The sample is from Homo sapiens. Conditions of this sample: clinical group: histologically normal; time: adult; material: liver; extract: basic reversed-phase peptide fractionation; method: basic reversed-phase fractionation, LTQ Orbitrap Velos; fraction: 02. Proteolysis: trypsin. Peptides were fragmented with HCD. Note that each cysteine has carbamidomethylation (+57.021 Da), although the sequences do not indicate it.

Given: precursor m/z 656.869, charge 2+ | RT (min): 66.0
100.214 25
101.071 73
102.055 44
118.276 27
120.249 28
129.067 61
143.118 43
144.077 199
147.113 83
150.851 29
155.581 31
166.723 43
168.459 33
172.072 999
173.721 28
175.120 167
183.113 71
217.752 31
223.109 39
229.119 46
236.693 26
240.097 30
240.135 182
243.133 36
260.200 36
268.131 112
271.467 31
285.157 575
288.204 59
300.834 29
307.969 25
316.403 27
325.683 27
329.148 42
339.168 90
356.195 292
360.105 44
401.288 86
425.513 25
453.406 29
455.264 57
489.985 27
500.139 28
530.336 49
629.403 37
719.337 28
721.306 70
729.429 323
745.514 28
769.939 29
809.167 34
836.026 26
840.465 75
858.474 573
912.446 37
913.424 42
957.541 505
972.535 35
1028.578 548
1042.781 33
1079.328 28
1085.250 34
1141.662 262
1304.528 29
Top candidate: (+43.01)-QIAVEAQEILR
Posterior probability: 99%
Alternative assignments: none
Mods: carbamylation on the N-terminus
Chemical formula: C56H97N17O19
Theoretical neutral mass: 1311.7147 Da
Intensity explained: 76%
Bonds covered: 9 of 10
Source protein: Flotillin-2 (FLOT2, Q14254)
Location: 267-277
Order not fixed by the main ion series: A6-Q7
Fragment assignments:
175.120 → y1
288.204 → y2
401.288 → y3
530.336 → y4
729.429 → y6
858.474 → y7
957.541 → y8
1028.578 → y9
1141.662 → y10
172.072 → b1
285.157 → b2
356.195 → b3
455.264 → b4
912.446 → b8
840.465 → y7-H2O
268.131 → b2-NH3
339.168 → b3-NH3
144.077 → a1
229.119 → internal VE
329.148 → internal EAQ
101.071 → Q immonium
102.055 → E immonium